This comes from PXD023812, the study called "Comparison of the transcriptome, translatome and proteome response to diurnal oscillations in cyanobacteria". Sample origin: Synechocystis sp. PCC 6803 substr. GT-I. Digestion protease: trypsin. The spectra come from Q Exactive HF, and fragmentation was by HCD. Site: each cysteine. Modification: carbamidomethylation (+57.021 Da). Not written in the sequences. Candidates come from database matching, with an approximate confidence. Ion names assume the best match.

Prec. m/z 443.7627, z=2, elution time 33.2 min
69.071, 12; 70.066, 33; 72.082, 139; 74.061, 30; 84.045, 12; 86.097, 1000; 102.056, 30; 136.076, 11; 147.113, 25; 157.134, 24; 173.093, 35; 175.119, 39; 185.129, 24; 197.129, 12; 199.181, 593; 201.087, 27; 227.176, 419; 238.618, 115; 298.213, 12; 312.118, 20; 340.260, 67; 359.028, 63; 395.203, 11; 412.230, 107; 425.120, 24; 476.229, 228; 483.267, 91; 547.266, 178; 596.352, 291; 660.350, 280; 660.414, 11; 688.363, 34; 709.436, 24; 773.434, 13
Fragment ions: 175.119 = y1 +R, 476.229 = y4 +PM(ox)G, 238.618 = y4++, 547.266 = y5 +A, 660.350 = y6 +L, 773.434 = y7 +L, 227.176 = b2 +IL, 340.260 = b3 +L, 412.230 = y4-CH4SO, 483.267 = y5-CH4SO, 596.352 = y6-CH4SO, 709.436 = y7-CH4SO, 199.181 = a2, 157.134 = internal LA-CO, 185.129 = internal LA, 298.213 = internal LLA, 70.066 = Imm-P, 86.097 = Imm-L/I
Proposed peptide: ILLAPM(ox)GR, probability 0.99
Modifications: oxidation on M6
Theoretical neutral mass: 885.5106 Da
Precursor mass error: +0.3 ppm
Measured neutral mass: 885.511 Da